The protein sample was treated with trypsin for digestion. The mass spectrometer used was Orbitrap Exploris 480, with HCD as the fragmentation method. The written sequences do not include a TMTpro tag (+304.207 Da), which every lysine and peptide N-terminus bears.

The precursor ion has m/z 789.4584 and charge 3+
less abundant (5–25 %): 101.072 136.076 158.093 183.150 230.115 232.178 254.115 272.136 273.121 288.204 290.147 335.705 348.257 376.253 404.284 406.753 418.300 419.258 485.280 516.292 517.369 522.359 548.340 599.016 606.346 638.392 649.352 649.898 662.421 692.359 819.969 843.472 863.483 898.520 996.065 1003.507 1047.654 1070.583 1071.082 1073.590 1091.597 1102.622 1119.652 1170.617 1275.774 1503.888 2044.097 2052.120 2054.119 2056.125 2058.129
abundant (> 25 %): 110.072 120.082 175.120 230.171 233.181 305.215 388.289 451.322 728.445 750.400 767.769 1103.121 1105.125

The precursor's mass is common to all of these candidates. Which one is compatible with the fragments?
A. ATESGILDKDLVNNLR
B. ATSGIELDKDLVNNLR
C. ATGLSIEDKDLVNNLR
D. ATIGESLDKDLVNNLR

(A)
b and y ion matches: 15 for A, 13 for B, 11 for C and 13 for D.

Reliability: almost certain
Fragment annotation:
y1+	175.120
y2+	288.204
y4+	516.292
y6+	728.445
y7+	843.472
y8+	1275.774
y8++	638.392
y10+	1503.888
y15++	996.065
b1+	376.253
b3+	606.346
b5+	750.400
b6+	863.483
b8+	1091.597
b10++	819.969
y1-NH3+	158.093
b8-H2O+	1073.590
a1+	348.257
whole tag	305.215